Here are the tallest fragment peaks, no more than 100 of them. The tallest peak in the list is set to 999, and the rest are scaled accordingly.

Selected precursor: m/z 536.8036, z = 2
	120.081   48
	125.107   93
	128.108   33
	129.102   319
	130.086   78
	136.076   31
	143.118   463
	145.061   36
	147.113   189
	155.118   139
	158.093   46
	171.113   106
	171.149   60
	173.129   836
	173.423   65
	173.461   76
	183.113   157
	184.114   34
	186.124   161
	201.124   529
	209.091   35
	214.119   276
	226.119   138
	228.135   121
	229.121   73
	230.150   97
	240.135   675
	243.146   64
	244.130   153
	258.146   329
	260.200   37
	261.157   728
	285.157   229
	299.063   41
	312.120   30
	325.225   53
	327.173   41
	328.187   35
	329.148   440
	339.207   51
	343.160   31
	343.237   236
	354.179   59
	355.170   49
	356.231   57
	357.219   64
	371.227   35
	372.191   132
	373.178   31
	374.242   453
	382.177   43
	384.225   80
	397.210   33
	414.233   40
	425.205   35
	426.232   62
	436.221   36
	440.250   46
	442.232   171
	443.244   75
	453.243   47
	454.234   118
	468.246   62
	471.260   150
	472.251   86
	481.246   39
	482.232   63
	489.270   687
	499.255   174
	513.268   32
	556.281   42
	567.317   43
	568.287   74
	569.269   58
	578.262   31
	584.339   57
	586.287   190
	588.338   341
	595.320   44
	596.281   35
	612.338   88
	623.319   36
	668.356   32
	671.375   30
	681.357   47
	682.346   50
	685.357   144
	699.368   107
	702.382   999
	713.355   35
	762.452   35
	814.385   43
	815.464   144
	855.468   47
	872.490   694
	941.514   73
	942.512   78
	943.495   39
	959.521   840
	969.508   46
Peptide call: LSGINVDINK
Match probability: 0.99
Error: +0.2 ppm; Share of listed intensity explained: 80%; Protein: Uncharacterized protein (HMPREF0397_1798, D5RF13); Protein positions: 118-127; Neutral mass: 1071.593 Da; Order taken from the database: none
Annotation: y1-H2O = 129.10; y1-NH3 = 130.09; internal-GI-CO = 143.12; internal-SG = 145.06; y1 = 147.11; internal-GI = 171.11; a2 = 173.13; b2-H2O = 183.11; b2-H2O 13C = 184.11; internal-NV-CO = 186.12; b2 = 201.12; internal-NV = 214.12; internal-IN = 228.14; internal-DI = 229.12; a3 = 230.15; b3-H2O = 240.14; y2-H2O = 243.15; y2-NH3 = 244.13; b3 = 258.15; y2 = 261.16; internal-GIN = 285.16; internal-VDI = 328.19; internal-NVD = 329.15; internal-DIN = 343.16; a4 = 343.24; y3-H2O = 356.23; y3-NH3 = 357.22; b4 = 371.23; internal-SGIN = 372.19; y3 = 374.24; internal-GINV = 384.23; internal-INVD = 442.23; b5-NH3 = 468.25; y4-H2O = 471.26; y4 = 489.27; b6-NH3 = 567.32; b6 = 584.34; y5 = 588.34; a7 = 671.38; b7-H2O = 681.36; b7-NH3 = 682.35; y6-NH3 = 685.36; b7 = 699.37; y6 = 702.38; y7 = 815.46; y8-NH3 = 855.47; y8 = 872.49; y9-H2O = 941.51; y9-H2O 13C = 942.51; y9 = 959.52

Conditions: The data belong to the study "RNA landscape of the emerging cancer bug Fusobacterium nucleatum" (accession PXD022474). Sample organism: Fusobacterium nucleatum subsp. nucleatum ATCC 23726. Sample conditions: strain: ATCC 23726. The peptides come from proteins digested with trypsin. The peptide ions were fragmented by HCD; the mass spectrometer was Orbitrap Fusion.